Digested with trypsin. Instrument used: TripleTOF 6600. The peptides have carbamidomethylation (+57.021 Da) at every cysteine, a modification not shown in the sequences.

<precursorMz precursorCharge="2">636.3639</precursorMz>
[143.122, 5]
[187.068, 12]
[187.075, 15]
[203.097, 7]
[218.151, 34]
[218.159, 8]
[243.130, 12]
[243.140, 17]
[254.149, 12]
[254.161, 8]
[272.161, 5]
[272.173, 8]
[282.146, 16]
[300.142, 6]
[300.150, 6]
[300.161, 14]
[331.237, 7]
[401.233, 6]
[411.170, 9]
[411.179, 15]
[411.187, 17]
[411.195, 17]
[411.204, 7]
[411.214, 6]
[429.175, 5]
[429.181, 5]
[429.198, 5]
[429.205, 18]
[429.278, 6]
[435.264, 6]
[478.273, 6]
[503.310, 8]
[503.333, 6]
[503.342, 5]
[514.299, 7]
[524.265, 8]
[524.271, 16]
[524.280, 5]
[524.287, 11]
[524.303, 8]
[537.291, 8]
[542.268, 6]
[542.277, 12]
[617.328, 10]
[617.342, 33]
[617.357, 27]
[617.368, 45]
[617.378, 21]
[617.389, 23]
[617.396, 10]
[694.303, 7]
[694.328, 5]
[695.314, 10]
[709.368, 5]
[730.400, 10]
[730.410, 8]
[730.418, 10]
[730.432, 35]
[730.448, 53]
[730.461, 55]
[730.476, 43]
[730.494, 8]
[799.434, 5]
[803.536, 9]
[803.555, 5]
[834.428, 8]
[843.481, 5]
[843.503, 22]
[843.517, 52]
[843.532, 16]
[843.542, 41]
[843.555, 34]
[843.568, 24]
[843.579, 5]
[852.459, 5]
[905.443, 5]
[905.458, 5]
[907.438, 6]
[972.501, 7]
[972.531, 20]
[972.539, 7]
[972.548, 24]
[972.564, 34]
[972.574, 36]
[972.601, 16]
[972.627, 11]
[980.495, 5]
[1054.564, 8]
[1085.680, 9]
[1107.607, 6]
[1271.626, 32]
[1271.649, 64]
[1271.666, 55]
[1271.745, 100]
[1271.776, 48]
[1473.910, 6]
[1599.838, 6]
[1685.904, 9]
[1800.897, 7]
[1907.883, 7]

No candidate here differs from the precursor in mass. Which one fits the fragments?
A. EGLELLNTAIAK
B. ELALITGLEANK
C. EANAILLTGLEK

A
Ion types: b and y; matched: 12 for A, 1 for B and 0 for C.

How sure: 0.99
Fragment ions: 187.068 b2; 218.151 y2; 272.161 a3; 282.146 b3-H2O; 300.150 b3; 331.237 y3; 411.187 b4-H2O; 429.198 b4; 478.273 y9-NH3^2; 503.310 y5; 524.271 b5-H2O; 542.277 b5; 617.357 y6; 730.448 y7; 843.532 y8; 852.459 b8-H2O; 972.574 y9; 1054.564 b10; 1107.607 b11-H2O